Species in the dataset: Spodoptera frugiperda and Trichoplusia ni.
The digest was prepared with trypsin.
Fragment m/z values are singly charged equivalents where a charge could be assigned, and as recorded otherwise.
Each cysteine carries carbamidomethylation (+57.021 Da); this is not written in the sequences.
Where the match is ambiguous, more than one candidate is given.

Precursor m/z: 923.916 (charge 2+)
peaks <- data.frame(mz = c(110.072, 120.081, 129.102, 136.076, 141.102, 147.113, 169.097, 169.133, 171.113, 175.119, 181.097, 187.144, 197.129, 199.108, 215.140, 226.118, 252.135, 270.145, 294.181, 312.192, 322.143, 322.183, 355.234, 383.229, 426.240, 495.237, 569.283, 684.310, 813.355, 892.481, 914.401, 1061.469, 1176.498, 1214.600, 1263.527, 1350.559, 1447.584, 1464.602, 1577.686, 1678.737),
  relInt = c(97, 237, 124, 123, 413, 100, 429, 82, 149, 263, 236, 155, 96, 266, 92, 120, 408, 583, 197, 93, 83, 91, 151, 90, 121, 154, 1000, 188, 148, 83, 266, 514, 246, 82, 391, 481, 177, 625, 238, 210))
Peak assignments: y1 +R (175.119), y4 +GW[+3.9949]F (569.283), y5 +D (684.310), y6 +E (813.355), y7 +T (914.401), y8 +F (1061.469), y9 +D (1176.498), y10 +S (1263.527), y11 +S (1350.559), y12 +N (1464.602), y13 +L (1577.686), y14 +T (1678.737), b2 +AP (169.097), b3 +T (270.145), b4 +L (383.229), y3-NH3 (495.237), y12-NH3 (1447.584), b3-H2O (252.135), a2 (141.102), a4 (355.234), int PT-CO (171.113), int PT-H2O (181.097), int TL-CO (187.144), int TL-H2O (197.129), int PT (199.108), int TL (215.140), int PTL-H2O (294.181), int PTL (312.192), F immonium (120.081)
Likeliest peptide: APTLNSSDFTEDGW[+3.9949]FR
ID confidence: high, 90%
PTMs: oxidation to kynurenine on W14 | Molecular formula: C81H115N21O29 | Calculated mass: 1845.8170 Da | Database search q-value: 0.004 | Protein match: Malonate--CoA ligase ACSF3, mitochondrial (LOC118277378, A0A9R0DG07) | Protein positions: 494-509 | Protein's organism: Spodoptera frugiperda | Order taken from the database: A1-P2, G13-F15